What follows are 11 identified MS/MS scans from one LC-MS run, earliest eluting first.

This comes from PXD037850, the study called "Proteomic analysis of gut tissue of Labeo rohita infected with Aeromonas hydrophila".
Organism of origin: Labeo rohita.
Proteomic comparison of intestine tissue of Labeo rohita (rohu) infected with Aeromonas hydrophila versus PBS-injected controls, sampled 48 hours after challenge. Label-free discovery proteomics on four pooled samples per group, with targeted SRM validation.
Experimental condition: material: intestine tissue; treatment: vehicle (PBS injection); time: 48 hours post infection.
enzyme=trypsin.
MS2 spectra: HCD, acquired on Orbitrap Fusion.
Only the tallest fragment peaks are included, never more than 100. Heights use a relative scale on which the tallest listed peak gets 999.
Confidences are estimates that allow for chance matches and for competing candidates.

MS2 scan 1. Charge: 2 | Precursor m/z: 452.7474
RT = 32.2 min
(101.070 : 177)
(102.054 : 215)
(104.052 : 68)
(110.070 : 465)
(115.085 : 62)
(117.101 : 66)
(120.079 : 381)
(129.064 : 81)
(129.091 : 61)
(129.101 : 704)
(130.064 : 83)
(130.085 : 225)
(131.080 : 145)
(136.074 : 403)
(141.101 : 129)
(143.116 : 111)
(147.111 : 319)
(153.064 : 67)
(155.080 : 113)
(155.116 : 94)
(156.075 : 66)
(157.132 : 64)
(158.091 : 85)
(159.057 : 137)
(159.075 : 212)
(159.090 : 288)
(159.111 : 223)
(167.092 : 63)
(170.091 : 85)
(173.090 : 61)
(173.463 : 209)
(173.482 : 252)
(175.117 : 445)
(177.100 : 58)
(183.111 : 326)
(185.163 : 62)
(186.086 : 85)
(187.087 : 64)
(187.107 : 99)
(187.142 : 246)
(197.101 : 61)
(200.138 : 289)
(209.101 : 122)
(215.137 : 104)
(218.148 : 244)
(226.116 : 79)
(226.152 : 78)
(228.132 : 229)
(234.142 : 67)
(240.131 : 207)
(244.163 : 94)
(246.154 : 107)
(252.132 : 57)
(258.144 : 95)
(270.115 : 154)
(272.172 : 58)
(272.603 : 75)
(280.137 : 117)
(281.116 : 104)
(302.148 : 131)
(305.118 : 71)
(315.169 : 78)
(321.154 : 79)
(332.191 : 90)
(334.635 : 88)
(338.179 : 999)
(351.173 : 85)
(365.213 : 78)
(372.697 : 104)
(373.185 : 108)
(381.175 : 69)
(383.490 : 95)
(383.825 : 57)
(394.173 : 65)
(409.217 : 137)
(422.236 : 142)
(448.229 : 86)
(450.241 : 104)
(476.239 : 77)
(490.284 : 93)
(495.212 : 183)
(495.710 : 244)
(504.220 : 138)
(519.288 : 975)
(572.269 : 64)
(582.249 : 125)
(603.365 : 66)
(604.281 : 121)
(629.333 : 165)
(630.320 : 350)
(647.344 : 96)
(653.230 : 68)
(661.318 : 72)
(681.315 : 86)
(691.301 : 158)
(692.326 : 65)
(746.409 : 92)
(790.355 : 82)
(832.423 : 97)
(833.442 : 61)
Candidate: ASVQPGFAK, probability 99%
Molecular formula: C41H65N11O12
Monoisotopic mass: 903.4814 Da
Annotation:
147.11 y1+
218.15 y2+
365.21 y3+
422.24 y4+
519.29 y5+
647.34 y6+
746.41 y7+
833.44 y8+
159.08 b2+
258.14 b3+
129.10 y1-H2O+
130.09 y1-NH3+
200.14 y2-H2O+
630.32 y6-NH3+
240.13 b3-H2O+
131.08 a2+
302.15 int(PGF)
373.19 int(PGFA)
101.07 immonium Q
120.08 immonium F

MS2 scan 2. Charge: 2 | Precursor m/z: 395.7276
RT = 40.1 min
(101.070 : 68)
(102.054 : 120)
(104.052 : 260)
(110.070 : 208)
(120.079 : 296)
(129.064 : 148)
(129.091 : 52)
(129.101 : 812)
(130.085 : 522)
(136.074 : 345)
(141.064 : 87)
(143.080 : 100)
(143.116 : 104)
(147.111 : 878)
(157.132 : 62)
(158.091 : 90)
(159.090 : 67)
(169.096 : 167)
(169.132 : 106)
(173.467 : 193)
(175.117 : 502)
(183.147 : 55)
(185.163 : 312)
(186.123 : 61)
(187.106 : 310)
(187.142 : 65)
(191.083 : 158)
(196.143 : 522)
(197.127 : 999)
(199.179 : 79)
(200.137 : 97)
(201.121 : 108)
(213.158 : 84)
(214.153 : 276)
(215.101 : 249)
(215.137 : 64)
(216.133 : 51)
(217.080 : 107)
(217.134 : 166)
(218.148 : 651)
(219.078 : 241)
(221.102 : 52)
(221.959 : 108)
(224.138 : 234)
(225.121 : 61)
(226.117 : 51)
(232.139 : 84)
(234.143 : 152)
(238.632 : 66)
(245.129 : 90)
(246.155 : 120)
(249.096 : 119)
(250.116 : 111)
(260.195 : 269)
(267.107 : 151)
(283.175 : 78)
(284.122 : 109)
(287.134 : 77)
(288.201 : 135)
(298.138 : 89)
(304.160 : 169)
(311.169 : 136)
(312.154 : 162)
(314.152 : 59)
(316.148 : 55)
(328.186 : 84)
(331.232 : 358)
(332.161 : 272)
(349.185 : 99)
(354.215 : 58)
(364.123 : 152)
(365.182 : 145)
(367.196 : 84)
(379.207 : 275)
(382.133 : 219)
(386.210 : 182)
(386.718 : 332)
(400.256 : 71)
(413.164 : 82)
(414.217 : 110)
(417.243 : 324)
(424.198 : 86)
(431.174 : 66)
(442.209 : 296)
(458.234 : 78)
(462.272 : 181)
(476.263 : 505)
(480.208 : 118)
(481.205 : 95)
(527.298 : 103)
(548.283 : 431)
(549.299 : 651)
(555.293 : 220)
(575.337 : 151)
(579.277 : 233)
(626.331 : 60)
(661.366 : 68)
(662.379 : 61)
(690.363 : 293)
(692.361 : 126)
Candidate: QLSMLAK, probability 99%
Molecular formula: C34H63N9O10S
Monoisotopic mass: 789.4419 Da
Annotation:
147.11 y1+
218.15 y2+
331.23 y3+
462.27 y4+
549.30 y5+
662.38 y6+
129.10 y1-H2O+
130.09 y1-NH3+
200.14 y2-H2O+
201.12 y2-NH3+
224.14 b2-H2O+
225.12 b2-NH3+
311.17 b3-H2O+
312.15 b3-NH3+
442.21 b4-H2O+
555.29 b5-H2O+
626.33 b6-H2O+
101.07 a1+
214.15 a2+
386.72 p-H2O++
314.15 int(LSM-H2O)
332.16 int(LSM)
104.05 immonium M

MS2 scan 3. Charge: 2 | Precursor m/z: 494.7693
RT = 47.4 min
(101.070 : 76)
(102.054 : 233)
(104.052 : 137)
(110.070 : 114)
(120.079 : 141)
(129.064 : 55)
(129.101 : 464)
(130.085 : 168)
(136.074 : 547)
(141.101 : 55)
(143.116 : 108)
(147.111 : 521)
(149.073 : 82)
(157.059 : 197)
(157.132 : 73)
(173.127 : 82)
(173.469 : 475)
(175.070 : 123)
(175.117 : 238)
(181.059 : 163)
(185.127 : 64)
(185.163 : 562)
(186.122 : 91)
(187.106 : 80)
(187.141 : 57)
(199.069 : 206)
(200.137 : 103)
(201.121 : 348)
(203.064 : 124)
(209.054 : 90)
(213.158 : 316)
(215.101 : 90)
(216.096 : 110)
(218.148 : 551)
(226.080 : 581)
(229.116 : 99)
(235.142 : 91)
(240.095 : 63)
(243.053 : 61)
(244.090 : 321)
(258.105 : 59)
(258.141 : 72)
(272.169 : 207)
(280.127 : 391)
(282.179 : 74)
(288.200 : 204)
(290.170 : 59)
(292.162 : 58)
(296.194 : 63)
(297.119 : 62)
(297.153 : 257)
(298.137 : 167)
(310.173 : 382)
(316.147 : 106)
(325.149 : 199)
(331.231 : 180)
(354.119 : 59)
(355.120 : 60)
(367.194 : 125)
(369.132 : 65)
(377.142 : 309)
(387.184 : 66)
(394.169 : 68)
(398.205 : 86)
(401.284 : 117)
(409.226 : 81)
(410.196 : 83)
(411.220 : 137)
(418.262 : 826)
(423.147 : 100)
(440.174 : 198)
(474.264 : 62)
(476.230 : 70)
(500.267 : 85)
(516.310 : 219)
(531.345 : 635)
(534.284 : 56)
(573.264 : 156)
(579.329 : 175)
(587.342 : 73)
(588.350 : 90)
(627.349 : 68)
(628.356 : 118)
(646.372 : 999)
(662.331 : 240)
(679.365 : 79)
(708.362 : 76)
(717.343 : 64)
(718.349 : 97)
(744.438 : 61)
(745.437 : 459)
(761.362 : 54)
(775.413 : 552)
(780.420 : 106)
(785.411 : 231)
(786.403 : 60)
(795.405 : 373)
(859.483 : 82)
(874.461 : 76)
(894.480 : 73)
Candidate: ENVDISLAK, probability 99%
Molecular formula: C42H73N11O16
Monoisotopic mass: 987.5237 Da
Annotation:
147.11 y1+
218.15 y2+
331.23 y3+
418.26 y4+
531.35 y5+
646.37 y6+
745.44 y7+
859.48 y8+
244.09 b2+
129.10 y1-H2O+
130.09 y1-NH3+
200.14 y2-H2O+
201.12 y2-NH3+
628.36 y6-H2O+
226.08 b2-H2O+
325.15 b3-H2O+
440.17 b4-H2O+
102.05 a1+
216.10 a2+
298.14 int(DIS-H2O)
316.15 int(DIS)

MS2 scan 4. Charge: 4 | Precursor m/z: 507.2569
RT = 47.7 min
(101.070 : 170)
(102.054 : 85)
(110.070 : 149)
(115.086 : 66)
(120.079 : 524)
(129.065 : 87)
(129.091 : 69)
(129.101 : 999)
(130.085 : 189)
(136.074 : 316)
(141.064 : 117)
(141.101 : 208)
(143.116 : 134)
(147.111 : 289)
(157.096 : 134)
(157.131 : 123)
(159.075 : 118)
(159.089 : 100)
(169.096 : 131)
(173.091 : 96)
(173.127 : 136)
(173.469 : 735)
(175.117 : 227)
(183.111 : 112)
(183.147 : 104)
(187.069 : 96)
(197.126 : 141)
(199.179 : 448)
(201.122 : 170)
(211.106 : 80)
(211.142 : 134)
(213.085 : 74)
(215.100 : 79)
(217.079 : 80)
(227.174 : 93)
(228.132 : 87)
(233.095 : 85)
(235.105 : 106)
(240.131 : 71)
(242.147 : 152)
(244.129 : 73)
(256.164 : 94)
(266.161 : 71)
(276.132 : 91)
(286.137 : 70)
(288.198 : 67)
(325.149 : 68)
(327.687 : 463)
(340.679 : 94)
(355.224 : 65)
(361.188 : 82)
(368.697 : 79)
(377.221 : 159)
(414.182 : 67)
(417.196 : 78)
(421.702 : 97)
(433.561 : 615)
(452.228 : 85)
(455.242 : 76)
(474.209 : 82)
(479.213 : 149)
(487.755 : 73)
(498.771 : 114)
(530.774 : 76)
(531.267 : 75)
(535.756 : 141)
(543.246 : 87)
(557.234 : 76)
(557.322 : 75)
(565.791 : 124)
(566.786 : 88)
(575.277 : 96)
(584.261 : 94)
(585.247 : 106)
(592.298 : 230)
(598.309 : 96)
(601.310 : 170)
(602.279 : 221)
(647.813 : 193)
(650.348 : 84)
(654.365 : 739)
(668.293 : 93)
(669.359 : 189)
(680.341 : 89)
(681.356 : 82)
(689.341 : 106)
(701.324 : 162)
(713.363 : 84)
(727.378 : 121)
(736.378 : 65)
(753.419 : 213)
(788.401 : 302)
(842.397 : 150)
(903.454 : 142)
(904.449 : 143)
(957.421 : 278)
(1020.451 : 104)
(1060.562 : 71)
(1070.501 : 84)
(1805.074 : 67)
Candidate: LSDTGQLQLIDDEGKEHK, probability 99%
Molecular formula: C85H140N24O33
Monoisotopic mass: 2025.0015 Da
Annotation:
147.11 y1+
727.38 y6+
842.40 y7+
421.70 y7++
957.42 y8+
479.21 y8++
1070.50 y9+
535.76 y9++
592.30 y10++
201.12 b2+
417.20 b4+
602.28 b6+
129.10 y1-H2O+
130.09 y1-NH3+
266.16 y2-H2O+
647.81 y11-NH3++
904.45 y16-H2O++
183.11 b2-H2O+
584.26 b6-H2O+
585.25 b6-NH3+
173.13 a2+
101.07 immonium Q
102.05 immonium E
110.07 immonium H

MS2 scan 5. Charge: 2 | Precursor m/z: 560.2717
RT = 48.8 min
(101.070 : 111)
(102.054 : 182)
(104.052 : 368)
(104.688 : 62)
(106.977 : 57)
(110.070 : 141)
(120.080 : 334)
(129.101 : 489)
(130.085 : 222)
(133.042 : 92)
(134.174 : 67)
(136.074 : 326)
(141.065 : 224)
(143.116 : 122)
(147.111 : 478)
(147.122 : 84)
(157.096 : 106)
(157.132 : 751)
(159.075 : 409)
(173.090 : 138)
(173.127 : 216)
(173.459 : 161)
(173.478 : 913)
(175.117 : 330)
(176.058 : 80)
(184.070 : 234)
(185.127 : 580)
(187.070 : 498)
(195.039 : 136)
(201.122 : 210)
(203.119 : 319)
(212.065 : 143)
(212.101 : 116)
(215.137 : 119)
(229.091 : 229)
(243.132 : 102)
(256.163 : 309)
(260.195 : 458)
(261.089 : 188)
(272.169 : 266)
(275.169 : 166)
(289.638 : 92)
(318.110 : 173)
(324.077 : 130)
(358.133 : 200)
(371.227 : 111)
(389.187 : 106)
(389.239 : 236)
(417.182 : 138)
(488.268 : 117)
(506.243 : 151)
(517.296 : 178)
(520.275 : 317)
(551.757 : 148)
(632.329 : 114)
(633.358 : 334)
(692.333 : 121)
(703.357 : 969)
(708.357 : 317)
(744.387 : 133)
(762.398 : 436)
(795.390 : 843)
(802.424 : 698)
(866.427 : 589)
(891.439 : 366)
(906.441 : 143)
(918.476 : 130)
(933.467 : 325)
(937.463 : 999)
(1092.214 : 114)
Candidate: NNEELMEIK, probability 99%
Molecular formula: C46H78N12O18S
Monoisotopic mass: 1118.5278 Da
Protein: Annexin (ROHU_034122, A0A498L6W7)
Protein positions: 135-143
Annotation:
147.11 y1+
260.20 y2+
389.24 y3+
520.28 y4+
633.36 y5+
762.40 y6+
891.44 y7+
229.09 b2+
358.13 b3+
129.10 y1-H2O+
130.09 y1-NH3+
371.23 y3-H2O+
744.39 y6-H2O+
212.07 b2-NH3+
551.76 p-NH3++
102.05 immonium E
104.05 immonium M

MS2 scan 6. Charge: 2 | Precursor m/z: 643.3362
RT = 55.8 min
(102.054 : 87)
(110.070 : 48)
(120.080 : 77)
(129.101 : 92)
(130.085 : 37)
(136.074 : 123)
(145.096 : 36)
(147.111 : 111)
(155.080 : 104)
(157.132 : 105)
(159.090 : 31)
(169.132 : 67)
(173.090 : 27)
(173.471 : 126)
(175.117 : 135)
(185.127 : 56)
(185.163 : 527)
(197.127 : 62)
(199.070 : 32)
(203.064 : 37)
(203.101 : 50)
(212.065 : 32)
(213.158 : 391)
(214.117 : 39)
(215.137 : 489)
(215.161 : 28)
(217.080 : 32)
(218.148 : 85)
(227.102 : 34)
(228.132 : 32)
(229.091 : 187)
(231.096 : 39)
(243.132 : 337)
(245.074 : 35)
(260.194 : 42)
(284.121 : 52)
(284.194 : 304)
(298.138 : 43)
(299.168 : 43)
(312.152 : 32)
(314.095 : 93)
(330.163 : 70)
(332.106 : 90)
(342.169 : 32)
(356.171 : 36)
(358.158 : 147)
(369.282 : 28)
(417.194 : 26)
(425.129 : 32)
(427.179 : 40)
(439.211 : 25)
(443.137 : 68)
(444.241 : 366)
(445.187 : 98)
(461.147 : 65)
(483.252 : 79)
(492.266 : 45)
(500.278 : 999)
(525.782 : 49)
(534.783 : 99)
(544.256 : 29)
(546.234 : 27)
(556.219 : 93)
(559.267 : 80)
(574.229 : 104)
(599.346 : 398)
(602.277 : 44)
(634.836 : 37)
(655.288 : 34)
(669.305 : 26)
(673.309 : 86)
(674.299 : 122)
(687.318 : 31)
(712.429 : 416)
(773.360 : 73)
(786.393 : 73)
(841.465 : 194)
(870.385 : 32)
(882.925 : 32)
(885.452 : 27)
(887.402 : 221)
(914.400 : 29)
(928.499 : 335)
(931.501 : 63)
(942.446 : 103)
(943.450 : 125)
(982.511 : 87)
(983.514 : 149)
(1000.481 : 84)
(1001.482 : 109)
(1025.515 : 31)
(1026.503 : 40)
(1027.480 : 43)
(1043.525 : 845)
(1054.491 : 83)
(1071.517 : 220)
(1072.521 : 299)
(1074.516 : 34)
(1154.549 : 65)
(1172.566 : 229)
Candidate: IEDSELVPVER, probability 99%
Molecular formula: C55H92N14O21
Monoisotopic mass: 1284.6561 Da
Annotation:
175.12 y1+
500.28 y4+
599.35 y5+
712.43 y6+
841.47 y7+
928.50 y8+
1043.53 y9+
1172.57 y10+
243.13 b2+
358.16 b3+
445.19 b4+
574.23 b5+
687.32 b6+
982.51 b9+
483.25 y4-NH3+
1025.52 y9-H2O+
1026.50 y9-NH3+
1154.55 y10-H2O+
427.18 b4-H2O+
556.22 b5-H2O+
669.31 b6-H2O+
215.14 a2+
330.16 a3+
417.19 a4+
546.23 a5+
169.13 int(VP-CO)
185.16 int(LV-CO)
197.13 int(VP)
199.07 int(SE-H2O)
203.06 int(DS)
213.16 int(LV)
217.08 int(SE)
245.07 int(ED)
314.10 int(EDS-H2O)
332.11 int(EDS)
461.15 int(EDSE)
102.05 immonium E

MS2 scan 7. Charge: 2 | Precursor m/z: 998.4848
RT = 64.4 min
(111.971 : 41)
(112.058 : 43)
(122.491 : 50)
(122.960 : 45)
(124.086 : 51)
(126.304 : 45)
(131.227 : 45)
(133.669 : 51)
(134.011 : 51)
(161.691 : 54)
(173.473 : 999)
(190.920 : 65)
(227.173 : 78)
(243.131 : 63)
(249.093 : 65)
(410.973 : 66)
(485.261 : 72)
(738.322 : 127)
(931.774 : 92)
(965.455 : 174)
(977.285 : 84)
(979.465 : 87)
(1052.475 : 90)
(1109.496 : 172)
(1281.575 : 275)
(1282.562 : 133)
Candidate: ILEEMVTAGNTVTGDGSSSK, probability 90%
Molecular formula: C81H138N22O34S
Monoisotopic mass: 1994.9467 Da
Protein: Fibronectin (ROHU_018088, A0A498NCX8)
Protein positions: 2146-2165
Annotation:
738.32 y8+
1052.48 y11+
1109.50 y12+
1281.58 y14+
227.17 b2+
485.26 b4+

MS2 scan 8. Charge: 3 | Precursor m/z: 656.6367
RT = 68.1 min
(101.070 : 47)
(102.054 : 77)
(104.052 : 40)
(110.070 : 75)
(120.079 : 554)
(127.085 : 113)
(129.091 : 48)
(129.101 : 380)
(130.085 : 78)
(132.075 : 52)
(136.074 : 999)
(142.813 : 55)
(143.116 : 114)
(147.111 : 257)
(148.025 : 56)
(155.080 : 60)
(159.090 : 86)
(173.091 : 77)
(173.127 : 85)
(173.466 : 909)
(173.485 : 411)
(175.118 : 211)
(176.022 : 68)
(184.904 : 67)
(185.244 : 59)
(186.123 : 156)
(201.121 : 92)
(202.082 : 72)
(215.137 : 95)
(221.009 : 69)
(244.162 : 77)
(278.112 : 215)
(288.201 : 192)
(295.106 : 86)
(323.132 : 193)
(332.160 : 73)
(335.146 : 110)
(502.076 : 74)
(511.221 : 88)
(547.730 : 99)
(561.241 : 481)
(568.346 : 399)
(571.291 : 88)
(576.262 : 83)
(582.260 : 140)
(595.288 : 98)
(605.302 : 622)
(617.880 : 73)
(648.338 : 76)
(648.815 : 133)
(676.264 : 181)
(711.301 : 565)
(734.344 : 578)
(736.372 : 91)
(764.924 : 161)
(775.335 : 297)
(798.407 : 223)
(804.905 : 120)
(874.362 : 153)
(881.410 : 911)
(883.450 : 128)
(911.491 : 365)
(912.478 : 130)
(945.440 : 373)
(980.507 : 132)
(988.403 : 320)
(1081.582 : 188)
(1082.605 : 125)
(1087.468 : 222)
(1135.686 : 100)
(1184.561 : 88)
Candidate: THNSAAEYNVFEGMELR, probability 99%
Molecular formula: C84H126N24O29S
Monoisotopic mass: 1966.8843 Da
Protein: procollagen-proline 4-dioxygenase (ROHU_019102, A0A498N6P6)
Protein positions: 2497-2513
Annotation:
175.12 y1+
288.20 y2+
605.30 y5+
734.34 y6+
881.41 y7+
511.22 b5+
582.26 b6+
711.30 b7+
874.36 b8+
988.40 b9+
1087.47 b10+
335.15 b3-H2O+
202.08 int(NS)
278.11 int(YN)
102.05 immonium E
104.05 immonium M
110.07 immonium H
120.08 immonium F
136.07 immonium Y

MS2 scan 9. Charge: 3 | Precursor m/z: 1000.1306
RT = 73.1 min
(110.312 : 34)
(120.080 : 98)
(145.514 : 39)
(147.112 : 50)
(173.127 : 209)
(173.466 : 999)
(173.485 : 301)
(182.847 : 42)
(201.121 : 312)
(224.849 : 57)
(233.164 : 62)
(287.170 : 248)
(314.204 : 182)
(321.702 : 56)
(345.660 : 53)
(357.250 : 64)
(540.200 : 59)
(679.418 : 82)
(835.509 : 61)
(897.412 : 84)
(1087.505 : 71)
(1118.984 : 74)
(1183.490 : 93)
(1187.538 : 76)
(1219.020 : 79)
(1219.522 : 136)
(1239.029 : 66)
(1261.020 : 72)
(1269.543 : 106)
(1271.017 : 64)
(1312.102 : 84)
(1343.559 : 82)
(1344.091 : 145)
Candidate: SLLFTAEDEEAC[+57.0215]C[+57.0215]M[+15.9949]VNNYRPPQPLK, probability 90%
Molecular formula: C128H200N34O43S3
Monoisotopic mass: 2997.3671 Da
Annotation:
147.11 y1+
357.25 y3+
679.42 y6+
835.51 y7+
1118.98 y18++
1183.49 y19++
1219.02 y20++
1269.54 y21++
201.12 b2+
314.20 b3+
1261.02 y21-NH3++
173.13 a2+
120.08 immonium F
1219.52 y20++ M+1

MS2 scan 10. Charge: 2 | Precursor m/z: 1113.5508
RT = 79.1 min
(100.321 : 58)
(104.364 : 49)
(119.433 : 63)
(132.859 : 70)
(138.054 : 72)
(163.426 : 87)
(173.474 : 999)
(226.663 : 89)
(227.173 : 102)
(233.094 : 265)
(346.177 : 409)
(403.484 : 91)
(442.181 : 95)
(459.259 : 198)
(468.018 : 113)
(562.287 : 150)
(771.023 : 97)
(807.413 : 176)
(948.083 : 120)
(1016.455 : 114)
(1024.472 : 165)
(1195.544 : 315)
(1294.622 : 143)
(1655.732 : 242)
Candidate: TMLLLSDGTVTATDTGSGPNFK, probability 90%
Molecular formula: C95H156N24O35S
Monoisotopic mass: 2225.0886 Da
Annotation:
562.29 y5+
807.41 y8+
1195.54 y12+
1294.62 y13+
233.09 b2+
346.18 b3+
459.26 b4+

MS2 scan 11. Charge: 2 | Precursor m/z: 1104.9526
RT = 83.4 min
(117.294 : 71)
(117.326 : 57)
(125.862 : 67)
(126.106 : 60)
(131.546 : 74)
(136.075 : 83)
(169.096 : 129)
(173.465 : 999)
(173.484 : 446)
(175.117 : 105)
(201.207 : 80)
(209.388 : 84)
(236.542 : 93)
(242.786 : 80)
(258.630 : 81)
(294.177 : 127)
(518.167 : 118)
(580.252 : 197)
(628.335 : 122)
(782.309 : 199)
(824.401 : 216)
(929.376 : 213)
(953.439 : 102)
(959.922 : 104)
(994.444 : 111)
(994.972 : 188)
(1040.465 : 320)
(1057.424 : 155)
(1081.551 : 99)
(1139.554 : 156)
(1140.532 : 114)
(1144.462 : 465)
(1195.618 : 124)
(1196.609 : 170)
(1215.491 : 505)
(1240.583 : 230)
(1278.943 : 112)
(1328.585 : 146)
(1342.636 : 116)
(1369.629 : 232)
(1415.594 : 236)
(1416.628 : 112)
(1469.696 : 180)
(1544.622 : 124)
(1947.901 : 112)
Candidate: SGEEDFESLASQFSDC[+57.0215]SSAR, probability 99%
Molecular formula: C89H133N25O39S
Monoisotopic mass: 2207.8913 Da
Protein: Peptidyl-prolyl cis-trans isomerase (ROHU_016070, A0A498NLG8)
Protein positions: 134-153
Annotation:
175.12 y1+
580.25 y5+
782.31 y7+
929.38 y8+
1057.42 y9+
1144.46 y10+
1215.49 y11+
1328.59 y12+
1415.59 y13+
1544.62 y14+
518.17 b5+